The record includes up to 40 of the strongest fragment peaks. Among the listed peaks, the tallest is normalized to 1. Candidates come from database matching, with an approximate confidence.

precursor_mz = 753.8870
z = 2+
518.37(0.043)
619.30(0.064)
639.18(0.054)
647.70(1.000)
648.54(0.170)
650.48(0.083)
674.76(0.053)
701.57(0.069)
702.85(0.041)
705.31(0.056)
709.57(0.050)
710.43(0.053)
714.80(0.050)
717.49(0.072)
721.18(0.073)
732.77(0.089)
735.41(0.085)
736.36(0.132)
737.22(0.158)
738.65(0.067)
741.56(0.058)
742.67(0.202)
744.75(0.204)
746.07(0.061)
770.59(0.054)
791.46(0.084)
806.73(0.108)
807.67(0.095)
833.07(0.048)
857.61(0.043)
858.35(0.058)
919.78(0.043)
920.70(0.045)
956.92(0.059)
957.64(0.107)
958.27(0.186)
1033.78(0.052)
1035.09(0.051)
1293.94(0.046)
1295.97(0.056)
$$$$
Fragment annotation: 647.70 [y11^2], 650.48 [y5], 701.57 [b6], 741.56 [b7-NH3], 806.73 [y7], 857.61 [b8], 919.78 [y8], 956.92 [b9], 1033.78 [y9], 1293.94 [y11]
Ranked matches: {"VNPYNLGVVDNFR": "98%"}
PTMs: none
Elemental formula: C68H103N19O20
Theoretical neutral mass: 1505.7627 Da
Precursor mass error: -2.1 ppm
Cleavages seen: 6 of 12
Precursor neutral mass: 1505.759 Da
Residues the ladder does not order: V1-N2, P3-Y4, G7-V8, D10-R13

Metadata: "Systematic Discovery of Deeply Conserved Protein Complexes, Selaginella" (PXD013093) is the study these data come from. The biological material was derived from Selaginella moellendorffii. Sample details: run type: fraction series; material: green tissue; extract: native protein extract, size exclusion chromatography; fraction: SEC fraction 03. The digesting enzyme was trypsin. The data come from Orbitrap Fusion Lumos. Low-resolution MS/MS; allow 0.5 m/z on fragment masses.